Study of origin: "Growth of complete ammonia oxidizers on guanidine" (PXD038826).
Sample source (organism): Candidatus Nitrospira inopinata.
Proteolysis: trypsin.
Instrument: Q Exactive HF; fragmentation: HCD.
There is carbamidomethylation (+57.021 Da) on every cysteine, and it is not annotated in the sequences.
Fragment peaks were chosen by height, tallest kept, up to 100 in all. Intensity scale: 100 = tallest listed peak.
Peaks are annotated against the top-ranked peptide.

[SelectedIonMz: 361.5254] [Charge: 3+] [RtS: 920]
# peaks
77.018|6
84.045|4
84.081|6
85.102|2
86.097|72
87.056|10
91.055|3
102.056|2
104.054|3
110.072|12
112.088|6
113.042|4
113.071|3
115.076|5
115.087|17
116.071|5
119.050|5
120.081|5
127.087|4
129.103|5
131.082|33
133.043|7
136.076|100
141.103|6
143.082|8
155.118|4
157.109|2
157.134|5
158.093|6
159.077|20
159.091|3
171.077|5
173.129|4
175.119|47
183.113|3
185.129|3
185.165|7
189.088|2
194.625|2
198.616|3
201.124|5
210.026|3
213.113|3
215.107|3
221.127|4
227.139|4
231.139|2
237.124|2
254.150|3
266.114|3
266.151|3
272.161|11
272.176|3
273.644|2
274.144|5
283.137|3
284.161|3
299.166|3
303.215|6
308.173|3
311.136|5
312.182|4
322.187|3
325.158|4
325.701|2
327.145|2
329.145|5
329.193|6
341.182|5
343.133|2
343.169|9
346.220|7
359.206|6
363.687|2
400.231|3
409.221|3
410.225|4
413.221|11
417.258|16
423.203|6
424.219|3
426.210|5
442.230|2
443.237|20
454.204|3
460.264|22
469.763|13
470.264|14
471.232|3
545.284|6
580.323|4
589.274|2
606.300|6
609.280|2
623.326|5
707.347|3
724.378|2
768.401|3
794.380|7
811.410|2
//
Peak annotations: 175.119 (y1+ +R), 346.220 (y2+ +K[Carbamyl]), 460.264 (y3+ +N), 623.326 (y4+ +Y), 724.378 (y5+ +T), 811.410 (y6+ +S), 159.077 (b2+ +SA), 272.161 (b3+ +L), 157.109 (y1-H2O+), 158.093 (y1-NH3+), 329.193 (y2-NH3+), 443.237 (y3-NH3+), 606.300 (y4-NH3+), 707.347 (y5-NH3+), 794.380 (y6-NH3+), 254.150 (b3-H2O+), 341.182 (b4-H2O+), 442.230 (b5-H2O+), 131.082 (a2+), 157.134 (internal AL-CO), 171.077 (internal ST-H2O), 173.129 (internal LS-CO), 183.113 (internal LS-H2O), 185.129 (internal AL), 189.088 (internal ST), 201.124 (internal LS), 86.097 (Imm-L/I), 87.056 (Imm-N), 112.088 (Imm-R-NH3), 136.076 (Imm-Y)
Candidate sequences:
1. SALSTYNK[Carbamyl]R (fairly confident)
Monoisotopic mass: 1081.5516 Da
Cleavages seen: 7 of 8
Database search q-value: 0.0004
Protein's organism: Candidatus Nitrospira
Precursor neutral mass: 1081.554 Da
Stretches of unproven order: S1-A2